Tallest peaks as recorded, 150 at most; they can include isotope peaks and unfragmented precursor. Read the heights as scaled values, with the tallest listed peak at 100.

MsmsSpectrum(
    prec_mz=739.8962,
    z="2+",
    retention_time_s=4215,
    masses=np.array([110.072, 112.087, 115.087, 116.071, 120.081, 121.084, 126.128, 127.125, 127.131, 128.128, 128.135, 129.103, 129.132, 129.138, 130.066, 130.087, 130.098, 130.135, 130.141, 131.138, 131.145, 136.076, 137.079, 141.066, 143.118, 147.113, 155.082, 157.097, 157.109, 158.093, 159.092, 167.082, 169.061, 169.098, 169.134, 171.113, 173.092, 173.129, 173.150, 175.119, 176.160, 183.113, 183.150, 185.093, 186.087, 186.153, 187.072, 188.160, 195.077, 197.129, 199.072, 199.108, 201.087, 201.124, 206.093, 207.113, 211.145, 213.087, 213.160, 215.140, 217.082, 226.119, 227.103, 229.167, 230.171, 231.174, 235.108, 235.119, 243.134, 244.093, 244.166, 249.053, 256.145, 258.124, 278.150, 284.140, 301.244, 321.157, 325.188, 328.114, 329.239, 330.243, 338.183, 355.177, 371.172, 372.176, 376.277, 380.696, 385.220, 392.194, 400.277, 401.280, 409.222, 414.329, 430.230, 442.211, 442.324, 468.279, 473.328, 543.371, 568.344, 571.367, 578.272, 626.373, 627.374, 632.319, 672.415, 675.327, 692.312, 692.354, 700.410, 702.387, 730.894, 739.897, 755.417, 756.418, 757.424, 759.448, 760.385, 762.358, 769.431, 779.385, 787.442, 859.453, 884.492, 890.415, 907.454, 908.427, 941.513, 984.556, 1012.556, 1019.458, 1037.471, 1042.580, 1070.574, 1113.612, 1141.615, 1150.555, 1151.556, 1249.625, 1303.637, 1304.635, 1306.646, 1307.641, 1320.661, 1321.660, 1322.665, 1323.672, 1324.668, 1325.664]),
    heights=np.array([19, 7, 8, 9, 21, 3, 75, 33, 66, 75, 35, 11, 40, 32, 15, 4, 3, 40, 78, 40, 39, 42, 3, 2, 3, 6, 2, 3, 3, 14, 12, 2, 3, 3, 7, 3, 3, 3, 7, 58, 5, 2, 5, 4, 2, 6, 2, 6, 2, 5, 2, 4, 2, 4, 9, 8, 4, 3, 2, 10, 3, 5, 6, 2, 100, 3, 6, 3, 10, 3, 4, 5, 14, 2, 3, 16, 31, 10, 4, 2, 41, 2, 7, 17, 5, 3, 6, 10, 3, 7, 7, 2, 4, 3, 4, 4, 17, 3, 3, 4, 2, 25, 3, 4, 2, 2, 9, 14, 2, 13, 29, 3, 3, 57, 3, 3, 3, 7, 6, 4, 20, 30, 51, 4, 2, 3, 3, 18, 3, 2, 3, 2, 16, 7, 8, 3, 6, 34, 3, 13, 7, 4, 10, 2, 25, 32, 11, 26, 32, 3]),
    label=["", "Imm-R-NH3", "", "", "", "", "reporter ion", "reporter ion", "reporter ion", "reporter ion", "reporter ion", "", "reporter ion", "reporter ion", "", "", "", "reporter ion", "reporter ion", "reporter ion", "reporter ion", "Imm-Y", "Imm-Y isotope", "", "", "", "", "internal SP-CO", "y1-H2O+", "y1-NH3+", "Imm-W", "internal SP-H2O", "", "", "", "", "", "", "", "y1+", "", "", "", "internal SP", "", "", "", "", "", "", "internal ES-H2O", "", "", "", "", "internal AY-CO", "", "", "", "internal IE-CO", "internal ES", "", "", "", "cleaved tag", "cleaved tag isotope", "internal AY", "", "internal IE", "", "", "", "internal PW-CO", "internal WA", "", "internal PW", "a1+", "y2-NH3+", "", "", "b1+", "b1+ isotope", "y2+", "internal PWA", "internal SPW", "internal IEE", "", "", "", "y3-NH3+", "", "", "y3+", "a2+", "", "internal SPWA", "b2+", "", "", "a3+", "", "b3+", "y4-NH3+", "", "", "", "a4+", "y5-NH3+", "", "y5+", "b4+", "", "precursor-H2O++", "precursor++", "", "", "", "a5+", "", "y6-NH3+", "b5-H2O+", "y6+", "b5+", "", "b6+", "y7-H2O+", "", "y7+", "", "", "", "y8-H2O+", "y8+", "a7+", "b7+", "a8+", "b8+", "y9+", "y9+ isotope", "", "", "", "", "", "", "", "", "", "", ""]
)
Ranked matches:
- (tmt)-VIEESPWAYR | high
Theoretical neutral mass: 1477.7768 Da | Share of listed intensity explained: 74% | Cleavages seen: 9 of 9 | Source protein: Proteasome assembly chaperone 2 (Dmel\CG12321, Q9VEC2) | Observed mass: 1477.778 Da | Order not shown by the fragments: none

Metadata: Sample origin: Drosophila melanogaster. Recorded for this sample: extract: iPOND streptavidin pull-down of EdU-labelled nascent chromatin; multiplexed conditions: EdU pulse and thymidine chase replicates. The peptides come from proteins digested with trypsin. Fragmented by HCD.